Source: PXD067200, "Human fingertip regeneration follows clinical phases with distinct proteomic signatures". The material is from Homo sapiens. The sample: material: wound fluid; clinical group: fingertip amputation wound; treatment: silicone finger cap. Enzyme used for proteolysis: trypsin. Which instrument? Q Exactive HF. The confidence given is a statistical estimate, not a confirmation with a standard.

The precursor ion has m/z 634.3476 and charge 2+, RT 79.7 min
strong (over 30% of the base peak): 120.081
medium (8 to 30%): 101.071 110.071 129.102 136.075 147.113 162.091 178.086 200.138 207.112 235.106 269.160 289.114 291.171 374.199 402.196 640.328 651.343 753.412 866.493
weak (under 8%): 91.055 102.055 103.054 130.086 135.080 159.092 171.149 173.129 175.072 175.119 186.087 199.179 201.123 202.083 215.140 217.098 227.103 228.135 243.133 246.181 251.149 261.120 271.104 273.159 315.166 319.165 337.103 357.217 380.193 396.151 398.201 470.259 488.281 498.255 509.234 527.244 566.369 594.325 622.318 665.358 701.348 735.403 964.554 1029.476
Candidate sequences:
- SSNLIILEEHL: 0.99
Modifications: none
Elemental formula: C56H94N14O19
Error: -1.0 ppm
Share of listed intensity explained: 35%
Bond coverage: 8 of 10
Taxon: Homo sapiens
Measured neutral mass: 1266.681 Da
Termini: one end was not made by the enzyme
Ions assigned: [(102.06, "E immonium"), (110.07, "H immonium"), (175.07, "b2+"), (251.15, "y2-H2O+"), (261.12, "a3+"), (269.16, "y2+"), (271.10, "b3-H2O+"), (289.11, "b3+"), (315.17, "internal-SNL"), (380.19, "y3-H2O+"), (396.15, "internal-EEH"), (398.20, "y3+"), (402.20, "b4+"), (498.26, "b5-NH3+"), (509.23, "y4-H2O+"), (527.24, "y4+"), (622.32, "y5-H2O+"), (640.33, "y5+"), (735.40, "y6-H2O+"), (753.41, "y6+"), (866.49, "y7+")]